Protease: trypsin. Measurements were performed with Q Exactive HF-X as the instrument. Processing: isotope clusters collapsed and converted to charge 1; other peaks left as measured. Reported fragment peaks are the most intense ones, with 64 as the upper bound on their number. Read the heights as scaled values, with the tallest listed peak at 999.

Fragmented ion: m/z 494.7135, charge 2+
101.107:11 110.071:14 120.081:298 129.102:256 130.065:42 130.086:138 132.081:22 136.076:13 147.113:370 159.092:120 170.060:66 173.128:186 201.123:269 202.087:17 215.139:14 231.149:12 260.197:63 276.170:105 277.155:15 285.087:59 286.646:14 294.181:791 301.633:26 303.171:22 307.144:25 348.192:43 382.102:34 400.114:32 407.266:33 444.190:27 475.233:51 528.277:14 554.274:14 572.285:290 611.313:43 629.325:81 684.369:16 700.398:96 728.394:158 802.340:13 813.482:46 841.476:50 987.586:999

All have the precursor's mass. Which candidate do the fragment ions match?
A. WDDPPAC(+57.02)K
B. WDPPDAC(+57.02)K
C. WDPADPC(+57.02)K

Answer A: WDDPPAC(+57.02)K. Matched b and y ions stand at 6 for A, 3 for B and 3 for C.

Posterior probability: 98%
Assignments: 147.113 (y1), 307.144 (y2), 475.233 (y4), 572.285 (y5), 286.646 (y5^2), 802.340 (y7), 129.102 (y1-H2O), 130.086 (y1-NH3), 101.107 (imm(K)), 159.092 (imm(W))